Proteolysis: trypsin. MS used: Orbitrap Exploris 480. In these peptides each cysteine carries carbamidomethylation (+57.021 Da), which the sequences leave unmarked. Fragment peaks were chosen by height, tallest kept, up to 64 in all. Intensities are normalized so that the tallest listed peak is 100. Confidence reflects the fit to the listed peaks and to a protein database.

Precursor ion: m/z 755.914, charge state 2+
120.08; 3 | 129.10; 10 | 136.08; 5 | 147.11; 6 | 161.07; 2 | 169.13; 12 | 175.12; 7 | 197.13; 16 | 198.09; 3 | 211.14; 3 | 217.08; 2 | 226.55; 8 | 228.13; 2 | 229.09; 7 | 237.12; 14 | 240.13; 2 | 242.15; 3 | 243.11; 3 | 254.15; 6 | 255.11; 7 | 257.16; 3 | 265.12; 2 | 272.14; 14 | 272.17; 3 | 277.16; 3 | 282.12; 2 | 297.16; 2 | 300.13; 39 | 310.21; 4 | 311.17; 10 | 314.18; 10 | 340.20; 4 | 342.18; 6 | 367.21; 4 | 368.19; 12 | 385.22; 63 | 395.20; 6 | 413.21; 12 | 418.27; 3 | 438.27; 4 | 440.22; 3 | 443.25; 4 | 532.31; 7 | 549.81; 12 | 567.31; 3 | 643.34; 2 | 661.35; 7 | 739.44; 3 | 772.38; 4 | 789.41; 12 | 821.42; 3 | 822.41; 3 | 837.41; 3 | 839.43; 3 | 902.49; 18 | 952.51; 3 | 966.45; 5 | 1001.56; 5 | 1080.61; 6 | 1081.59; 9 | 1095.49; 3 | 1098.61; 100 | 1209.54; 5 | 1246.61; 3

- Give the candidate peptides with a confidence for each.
  AGGGGIPVIQENGTLK (secure, 99%)

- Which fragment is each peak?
  1098.61	y10+
385.22	a6+
300.13	b5+
902.49	y8+
197.13	internal PV
272.14	a5+
169.13	internal PV-CO
413.21	b6+
789.41	y7+
549.81	y10++
129.10	y1-H2O+
1081.59	y10-NH3+
229.09	internal GGGG
532.31	y5+
661.35	y6+
1080.61	y10-H2O+
395.20	b6-H2O+
147.11	y1+
1001.56	y9+
772.38	y7-NH3+
310.21	internal IPV
438.27	internal PVIQ
243.11	b4+
567.31	internal PVIQE
242.15	internal IQ
418.27	y4+
211.14	internal IP
282.12	b5-H2O+
643.34	y6-H2O+
228.13	internal GGI

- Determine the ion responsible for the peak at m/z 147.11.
  The peak at m/z 147.11 is y1+: the last residue (K), charge 1+.